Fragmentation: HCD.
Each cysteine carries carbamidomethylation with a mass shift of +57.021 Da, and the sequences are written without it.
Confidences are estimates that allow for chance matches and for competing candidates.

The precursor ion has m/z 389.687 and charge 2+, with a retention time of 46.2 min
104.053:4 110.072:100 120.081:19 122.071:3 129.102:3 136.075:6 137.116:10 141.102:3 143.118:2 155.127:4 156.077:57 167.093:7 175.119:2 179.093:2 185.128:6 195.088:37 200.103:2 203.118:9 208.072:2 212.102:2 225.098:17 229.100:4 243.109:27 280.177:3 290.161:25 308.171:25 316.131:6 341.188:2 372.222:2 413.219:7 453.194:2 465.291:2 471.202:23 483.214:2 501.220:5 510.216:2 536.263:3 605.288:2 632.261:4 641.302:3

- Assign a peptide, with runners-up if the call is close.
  {"HGIPMSH": "confident, 99%"}

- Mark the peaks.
  imm(M) = 104.053; imm(H) = 110.072; y1+ = 156.077; a2+ = 167.093; b2+ = 195.088; b4++ = 203.118; y2-H2O+ = 225.098; PM internal = 229.100; y2+ = 243.109; a3+ = 280.177; b3-H2O+ = 290.161; b3+ = 308.171; PMS internal = 316.131; y4-H2O+ = 453.194; y4+ = 471.202; b5+ = 536.263; b6-H2O+ = 605.288; y6+ = 641.302

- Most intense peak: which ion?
  The ion imm(H) gives the peak at m/z 110.072; it corresponds to the immonium ion of histidine.